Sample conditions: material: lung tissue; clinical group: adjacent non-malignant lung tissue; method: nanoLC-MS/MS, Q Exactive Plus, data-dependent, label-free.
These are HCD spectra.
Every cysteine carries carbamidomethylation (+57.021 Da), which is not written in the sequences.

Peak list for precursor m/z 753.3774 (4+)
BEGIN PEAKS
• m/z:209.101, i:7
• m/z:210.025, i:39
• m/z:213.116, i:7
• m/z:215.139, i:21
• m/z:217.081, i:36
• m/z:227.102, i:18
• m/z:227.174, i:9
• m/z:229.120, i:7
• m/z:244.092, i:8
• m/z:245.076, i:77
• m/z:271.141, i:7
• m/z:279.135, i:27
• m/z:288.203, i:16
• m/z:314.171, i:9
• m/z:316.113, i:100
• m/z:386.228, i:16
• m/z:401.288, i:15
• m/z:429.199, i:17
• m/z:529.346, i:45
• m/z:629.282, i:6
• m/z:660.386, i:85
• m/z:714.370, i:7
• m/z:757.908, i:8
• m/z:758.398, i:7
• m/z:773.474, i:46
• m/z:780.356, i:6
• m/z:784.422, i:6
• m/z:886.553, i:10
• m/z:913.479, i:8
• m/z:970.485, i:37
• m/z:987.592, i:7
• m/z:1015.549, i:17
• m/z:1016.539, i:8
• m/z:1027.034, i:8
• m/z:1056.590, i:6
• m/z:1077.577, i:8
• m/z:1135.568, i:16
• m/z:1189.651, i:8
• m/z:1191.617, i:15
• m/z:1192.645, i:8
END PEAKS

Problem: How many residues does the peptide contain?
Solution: 26 residues in total.

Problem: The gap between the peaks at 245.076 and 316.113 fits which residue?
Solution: A residue mass of 71.037, that of alanine (A), matches the observed gap of 71.037.

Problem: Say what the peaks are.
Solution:
* 316.113 = b3
* 660.386 = y5
* 245.076 = b2
* 773.474 = y6
* 529.346 = y4
* 970.485 = y16(2+)
* 217.081 = a2
* 215.139 = int. TL
* 429.199 = b4
* 288.203 = y2
* 1191.617 = y20(2+)
* 401.288 = y3
* 886.553 = y7
* 314.171 = int. EAI
* 227.174 = int. LI
* 1027.034 = y17(2+)
* 1077.577 = y18(2+)
* 244.092 = int. NE
* 1189.651 = y10
* 913.479 = y15(2+)
* 229.120 = int. LD
* 987.592 = y8
* 784.422 = y13(2+)
* 629.282 = b6

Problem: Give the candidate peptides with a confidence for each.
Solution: DEAIAELDTLNEESYKDSTLIMQLLR [0.99]

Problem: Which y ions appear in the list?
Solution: y2, y3, y4, y5, y6, y7, y8, y10, y13, y15, y16, y17, y18 and y20.

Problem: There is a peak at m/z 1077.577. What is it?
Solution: m/z 1077.577, ion y18(2+), the last 18 residues (TLNEESYKDSTLIMQLLR), charge 2+.

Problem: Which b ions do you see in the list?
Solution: b2, b3, b4 and b6.